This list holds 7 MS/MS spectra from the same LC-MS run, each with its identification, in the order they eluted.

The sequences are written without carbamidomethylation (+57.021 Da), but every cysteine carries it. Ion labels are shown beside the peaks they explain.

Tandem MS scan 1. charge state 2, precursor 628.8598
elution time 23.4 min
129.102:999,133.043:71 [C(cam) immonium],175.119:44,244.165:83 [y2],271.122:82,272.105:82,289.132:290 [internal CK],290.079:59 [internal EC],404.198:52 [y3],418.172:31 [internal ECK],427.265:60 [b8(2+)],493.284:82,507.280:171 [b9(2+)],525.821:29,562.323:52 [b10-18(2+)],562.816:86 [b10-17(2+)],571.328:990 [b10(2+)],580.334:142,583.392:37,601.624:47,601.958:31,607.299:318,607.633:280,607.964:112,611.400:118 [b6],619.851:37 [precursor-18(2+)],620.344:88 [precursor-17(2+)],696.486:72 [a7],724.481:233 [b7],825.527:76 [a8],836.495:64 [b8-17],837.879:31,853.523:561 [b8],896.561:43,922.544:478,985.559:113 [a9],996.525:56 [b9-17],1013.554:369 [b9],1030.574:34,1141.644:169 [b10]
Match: KGGRVIIECKP (very strong)
Protein match: Contactin-1 (CNTN1, Q12860)
Observed mass: 1255.705 Da
Residues whose order the peaks leave open: K1-I6

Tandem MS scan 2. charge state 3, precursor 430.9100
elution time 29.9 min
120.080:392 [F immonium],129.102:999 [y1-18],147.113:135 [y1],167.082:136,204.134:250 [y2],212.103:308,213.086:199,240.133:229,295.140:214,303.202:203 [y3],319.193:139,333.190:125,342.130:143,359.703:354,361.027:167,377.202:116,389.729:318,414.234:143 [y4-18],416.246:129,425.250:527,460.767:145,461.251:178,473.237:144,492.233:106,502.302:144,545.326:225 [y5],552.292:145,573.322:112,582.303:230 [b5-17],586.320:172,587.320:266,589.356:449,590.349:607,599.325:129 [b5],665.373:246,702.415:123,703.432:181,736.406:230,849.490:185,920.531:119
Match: KRANEFLEVGK (very strong)
Protein match: Eukaryotic translation initiation factor 3 subunit A (EIF3A, Q14152)
Observed mass: 1289.708 Da
Residues whose order the peaks leave open: K1-E5, L7-E8

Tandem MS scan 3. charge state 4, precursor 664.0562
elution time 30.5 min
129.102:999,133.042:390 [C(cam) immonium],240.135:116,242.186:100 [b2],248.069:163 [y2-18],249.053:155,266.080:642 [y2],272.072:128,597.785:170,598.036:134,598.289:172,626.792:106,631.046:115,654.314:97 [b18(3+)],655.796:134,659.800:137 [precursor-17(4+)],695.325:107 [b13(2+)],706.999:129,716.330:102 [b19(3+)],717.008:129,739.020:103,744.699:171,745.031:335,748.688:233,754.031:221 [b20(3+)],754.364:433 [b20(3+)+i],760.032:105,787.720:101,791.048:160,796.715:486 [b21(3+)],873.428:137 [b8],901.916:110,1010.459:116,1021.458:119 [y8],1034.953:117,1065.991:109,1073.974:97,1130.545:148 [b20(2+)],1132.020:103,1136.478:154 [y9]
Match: KLNTEGTEKGNCGKDGDRWIQCS (strong)
Protein match: Disintegrin and metalloproteinase domain-containing protein 23 (ADAM23, O75077)
Observed mass: 2652.196 Da
Residues whose order the peaks leave open: K1-L2, N3-E8, K9-G13, G16-R18, C22-S23

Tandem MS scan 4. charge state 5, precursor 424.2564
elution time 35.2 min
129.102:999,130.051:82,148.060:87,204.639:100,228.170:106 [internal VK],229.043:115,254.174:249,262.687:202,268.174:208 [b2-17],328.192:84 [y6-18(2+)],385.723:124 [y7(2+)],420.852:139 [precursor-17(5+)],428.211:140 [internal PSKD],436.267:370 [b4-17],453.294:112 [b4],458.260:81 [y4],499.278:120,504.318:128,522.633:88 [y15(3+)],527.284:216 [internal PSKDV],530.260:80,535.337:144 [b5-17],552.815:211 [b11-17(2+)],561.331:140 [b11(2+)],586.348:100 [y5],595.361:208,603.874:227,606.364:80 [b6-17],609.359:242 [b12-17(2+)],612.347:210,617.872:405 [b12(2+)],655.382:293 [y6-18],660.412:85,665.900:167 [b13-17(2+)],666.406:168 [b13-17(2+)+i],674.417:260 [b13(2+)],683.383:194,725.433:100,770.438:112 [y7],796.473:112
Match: KRPAVASARPSILPSKDVKP (strong)
Protein match: Microtubule-associated protein 4 (MAP4, P27816)
Observed mass: 2116.246 Da
Residues whose order the peaks leave open: K1-A4, A6-S11, P14-S15, D17-P20

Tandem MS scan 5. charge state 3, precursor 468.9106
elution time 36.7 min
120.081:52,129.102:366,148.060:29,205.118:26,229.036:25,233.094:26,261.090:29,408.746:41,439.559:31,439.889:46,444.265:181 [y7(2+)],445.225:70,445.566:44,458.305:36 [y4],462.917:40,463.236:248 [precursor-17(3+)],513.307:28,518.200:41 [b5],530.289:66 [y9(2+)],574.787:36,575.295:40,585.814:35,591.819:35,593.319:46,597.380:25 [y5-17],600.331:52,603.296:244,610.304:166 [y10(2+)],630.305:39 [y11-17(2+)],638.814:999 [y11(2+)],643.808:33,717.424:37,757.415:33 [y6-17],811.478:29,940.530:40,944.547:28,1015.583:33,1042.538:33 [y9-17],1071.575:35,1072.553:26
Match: KGCGDLCRVLRA (strong)
Protein match: Ribonuclease inhibitor (RNH1, P13489)
Observed mass: 1403.710 Da
Residues whose order the peaks leave open: G4-D5, L6-R8, V9-A12

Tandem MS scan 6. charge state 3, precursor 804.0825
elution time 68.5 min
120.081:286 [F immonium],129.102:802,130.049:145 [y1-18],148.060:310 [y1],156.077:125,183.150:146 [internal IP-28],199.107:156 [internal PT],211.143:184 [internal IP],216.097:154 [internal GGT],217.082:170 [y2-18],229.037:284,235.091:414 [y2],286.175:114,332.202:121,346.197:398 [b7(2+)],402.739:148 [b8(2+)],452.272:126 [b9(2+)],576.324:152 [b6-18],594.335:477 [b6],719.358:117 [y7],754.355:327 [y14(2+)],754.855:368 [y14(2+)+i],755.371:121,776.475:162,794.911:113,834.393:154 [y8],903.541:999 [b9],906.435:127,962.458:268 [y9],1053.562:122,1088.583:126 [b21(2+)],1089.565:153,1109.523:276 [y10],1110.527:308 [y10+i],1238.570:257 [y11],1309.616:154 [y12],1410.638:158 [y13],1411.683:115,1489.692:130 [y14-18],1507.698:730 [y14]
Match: KHGGTIPIVPTAEFQDRISGASE (very strong)
Protein match: Glutamate dehydrogenase 1, mitochondrial (GLUD1, P00367)
Observed mass: 2409.226 Da
Residues whose order the peaks leave open: K1-I6, R17-A21

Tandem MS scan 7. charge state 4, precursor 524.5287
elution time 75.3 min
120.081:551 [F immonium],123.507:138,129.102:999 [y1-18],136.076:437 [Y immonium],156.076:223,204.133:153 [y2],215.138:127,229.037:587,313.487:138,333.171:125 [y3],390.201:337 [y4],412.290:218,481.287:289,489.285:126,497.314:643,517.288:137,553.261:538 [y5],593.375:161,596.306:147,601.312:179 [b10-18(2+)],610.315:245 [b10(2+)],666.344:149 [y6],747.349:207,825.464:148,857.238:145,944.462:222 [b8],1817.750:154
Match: KTIEDEDLKFPLIYGEGK (strong)
Protein match: Protein phosphatase 1H (PPM1H, Q9ULR3)
Observed mass: 2094.086 Da
Residues whose order the peaks leave open: K1-L8, K9-F10, P11-L12, G17-K18

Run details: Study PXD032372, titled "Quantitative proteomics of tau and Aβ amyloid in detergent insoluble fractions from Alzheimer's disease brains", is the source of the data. The sample was prepared from Homo sapiens. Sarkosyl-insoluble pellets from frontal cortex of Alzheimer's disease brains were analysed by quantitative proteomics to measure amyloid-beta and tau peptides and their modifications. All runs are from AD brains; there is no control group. Conditions of this sample: material: frontal cortex; clinical group: Alzheimer's disease. Proteins were digested with Lys-N. Fragment spectra were generated by HCD and measured on Orbitrap Eclipse.